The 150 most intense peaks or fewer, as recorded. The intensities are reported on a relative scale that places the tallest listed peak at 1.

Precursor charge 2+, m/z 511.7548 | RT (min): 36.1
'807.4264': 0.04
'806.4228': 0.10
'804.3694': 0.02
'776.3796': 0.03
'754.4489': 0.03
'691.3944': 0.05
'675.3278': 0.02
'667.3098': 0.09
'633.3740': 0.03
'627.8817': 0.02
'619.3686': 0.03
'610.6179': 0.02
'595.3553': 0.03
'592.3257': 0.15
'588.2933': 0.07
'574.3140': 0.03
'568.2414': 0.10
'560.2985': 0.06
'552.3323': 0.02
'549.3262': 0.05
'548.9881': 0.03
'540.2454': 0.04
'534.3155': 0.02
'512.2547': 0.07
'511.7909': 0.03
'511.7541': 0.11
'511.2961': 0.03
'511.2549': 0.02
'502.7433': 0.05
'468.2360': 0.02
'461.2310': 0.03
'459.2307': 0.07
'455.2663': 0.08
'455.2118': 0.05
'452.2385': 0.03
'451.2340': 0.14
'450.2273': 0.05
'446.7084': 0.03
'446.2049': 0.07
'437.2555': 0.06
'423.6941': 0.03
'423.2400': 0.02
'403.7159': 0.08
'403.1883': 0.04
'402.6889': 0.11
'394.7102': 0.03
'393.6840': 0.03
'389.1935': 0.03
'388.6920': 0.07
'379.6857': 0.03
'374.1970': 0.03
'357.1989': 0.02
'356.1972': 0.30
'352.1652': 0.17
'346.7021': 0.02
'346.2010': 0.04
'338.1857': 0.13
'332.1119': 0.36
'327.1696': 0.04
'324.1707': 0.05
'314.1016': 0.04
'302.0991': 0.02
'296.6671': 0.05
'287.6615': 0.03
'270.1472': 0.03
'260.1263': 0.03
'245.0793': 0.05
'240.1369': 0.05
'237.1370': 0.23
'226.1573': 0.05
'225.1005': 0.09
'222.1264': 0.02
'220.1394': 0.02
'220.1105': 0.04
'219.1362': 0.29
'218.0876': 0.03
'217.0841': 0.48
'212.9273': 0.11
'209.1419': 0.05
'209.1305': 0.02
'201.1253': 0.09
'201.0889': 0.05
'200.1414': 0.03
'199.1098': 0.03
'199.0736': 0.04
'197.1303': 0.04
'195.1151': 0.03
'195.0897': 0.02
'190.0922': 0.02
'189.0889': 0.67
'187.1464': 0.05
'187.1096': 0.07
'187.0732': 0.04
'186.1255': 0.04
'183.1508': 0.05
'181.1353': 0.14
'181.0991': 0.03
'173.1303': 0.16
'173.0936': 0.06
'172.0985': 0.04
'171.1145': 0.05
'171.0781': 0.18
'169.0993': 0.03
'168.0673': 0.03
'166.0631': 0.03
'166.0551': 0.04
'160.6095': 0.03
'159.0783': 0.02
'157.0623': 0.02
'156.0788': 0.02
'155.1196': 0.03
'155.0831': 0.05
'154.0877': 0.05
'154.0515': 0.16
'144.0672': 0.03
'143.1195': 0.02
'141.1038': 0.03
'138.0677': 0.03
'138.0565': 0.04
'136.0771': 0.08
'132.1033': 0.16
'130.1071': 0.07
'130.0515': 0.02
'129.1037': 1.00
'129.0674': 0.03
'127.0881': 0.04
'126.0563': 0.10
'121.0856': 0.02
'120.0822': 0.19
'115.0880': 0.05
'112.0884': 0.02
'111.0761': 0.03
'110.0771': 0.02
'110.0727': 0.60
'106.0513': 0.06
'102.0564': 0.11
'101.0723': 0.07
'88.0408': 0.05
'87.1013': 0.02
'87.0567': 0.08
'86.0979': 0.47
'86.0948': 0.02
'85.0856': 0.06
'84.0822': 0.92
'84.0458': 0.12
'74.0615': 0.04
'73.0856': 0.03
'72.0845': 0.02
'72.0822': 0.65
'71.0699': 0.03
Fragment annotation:
132.10 y1
219.14 y2
356.20 y3
455.27 y4
592.33 y5
296.67 y5 2+
691.39 y6
346.20 y6 2+
806.42 y7
403.72 y7 2+
468.24 y8 2+
217.08 b2
332.11 b3
568.24 b5
667.31 b6
804.37 b7
402.69 b7 2+
446.20 b8 2+
201.13 y2-H2O
338.19 y3-H2O
437.26 y4-H2O
574.31 y5-H2O
287.66 y5-H2O 2+
394.71 y7-H2O 2+
459.23 y8-H2O 2+
199.07 b2-H2O
314.10 b3-H2O
393.68 b7-H2O 2+
189.09 a2
540.25 a5
776.38 a7
502.74 parent-H2O 2+
511.75 parent 2+
209.14 int VH-CO
225.10 int HS
237.14 int VH
245.08 int ED
324.17 int VHS
352.17 int DVH
374.20 int HVH
451.23 int DVHV
461.23 int HVHS
72.08 immonium V
84.05 immonium E-H2O
86.10 immonium L/I
88.04 immonium D
102.06 immonium E
110.07 immonium H
73.09 immonium V isotope
87.10 immonium L/I isotope
111.08 immonium H isotope
190.09 a2 isotope
218.09 b2 isotope
220.14 y2 isotope
346.70 y6 2+ isotope
357.20 y3 isotope
403.19 b7 2+ isotope
446.71 b8 2+ isotope
452.24 int DVHV isotope
512.25 parent 2+ isotope
807.43 y7 isotope
Putative peptide: SEDVHVHSL - 0.99
Modifications: none
Chemical formula: C43H67N13O16
Calculated monoisotopic mass: 1021.4829 Da
Error: +11.9 ppm
Intensity explained: 55%
Bond coverage: 8 of 8
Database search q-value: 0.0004
Protein: Acyl-coenzyme A thioesterase 8 (ACOT8, O14734)
Taxon: Homo sapiens
Observed mass: 1021.495 Da

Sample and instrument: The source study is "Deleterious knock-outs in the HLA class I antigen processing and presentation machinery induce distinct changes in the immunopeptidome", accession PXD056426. The biological source of the sample is Homo sapiens. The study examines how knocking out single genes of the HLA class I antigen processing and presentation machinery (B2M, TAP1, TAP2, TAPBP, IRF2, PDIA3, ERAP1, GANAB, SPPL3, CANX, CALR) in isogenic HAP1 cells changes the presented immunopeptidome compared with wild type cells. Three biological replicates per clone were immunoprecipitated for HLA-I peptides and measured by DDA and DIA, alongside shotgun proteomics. Sample conditions: strain: HAP1; material: cultured cells; extract: HLA class I immunopeptides (W6/32 immunoprecipitation). The experiment did not involve protease digestion of the sample. Acquisition: HCD on Q Exactive HF.